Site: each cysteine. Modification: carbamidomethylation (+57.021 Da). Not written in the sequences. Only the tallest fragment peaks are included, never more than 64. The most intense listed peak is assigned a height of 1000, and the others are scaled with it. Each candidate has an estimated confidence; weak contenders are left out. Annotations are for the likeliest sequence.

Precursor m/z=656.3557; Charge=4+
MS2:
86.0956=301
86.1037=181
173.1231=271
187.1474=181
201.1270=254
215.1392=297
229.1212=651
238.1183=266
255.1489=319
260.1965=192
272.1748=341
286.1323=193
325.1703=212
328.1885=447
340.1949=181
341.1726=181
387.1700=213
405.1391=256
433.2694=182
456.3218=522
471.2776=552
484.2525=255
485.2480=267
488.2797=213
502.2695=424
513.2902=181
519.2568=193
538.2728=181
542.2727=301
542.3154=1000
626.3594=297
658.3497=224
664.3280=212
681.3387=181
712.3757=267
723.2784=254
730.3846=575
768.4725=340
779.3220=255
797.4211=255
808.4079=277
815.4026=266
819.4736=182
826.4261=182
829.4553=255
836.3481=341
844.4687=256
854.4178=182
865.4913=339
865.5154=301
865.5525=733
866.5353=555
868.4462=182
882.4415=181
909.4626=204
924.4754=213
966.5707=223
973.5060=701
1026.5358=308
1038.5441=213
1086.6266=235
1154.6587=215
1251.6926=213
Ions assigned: 86.0956 -> immonium L/I, 201.1270 -> a2, 229.1212 -> b2, 255.1489 -> y2-NH3, 272.1748 -> y2, 328.1885 -> b3, 387.1700 -> internal-PGMT, 433.2694 -> y8 2+, 471.2776 -> y4, 502.2695 -> internal-PGTFV, 542.3154 -> y5, 626.3594 -> y12 2+, 712.3757 -> b7-H2O, 730.3846 -> b7, 768.4725 -> y7, 829.4553 -> b8, 865.5154 -> y8, 868.4462 -> b9-H2O, 966.5707 -> y9, 1154.6587 -> y11, 1251.6926 -> y12
Assignment: VEVPGTFVGPSTLSPGMTPLLAAQPR
Chance of being right: 90%
Monoisotopic mass: 2621.3887 Da | Share of listed intensity explained: 40% | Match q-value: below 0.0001 | Source protein: Sal-like protein 4 (SALL4, Q9UJQ4) | Taxon: Homo sapiens | Observed mass: 2621.394 Da | Stretches of unproven order: V1-E2, P4-F7, G9-S14, G16-M17, A23-Q24, P25-R26

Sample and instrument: The sample comes from Homo sapiens. Proteolysis: trypsin. Instrument: TripleTOF 5600.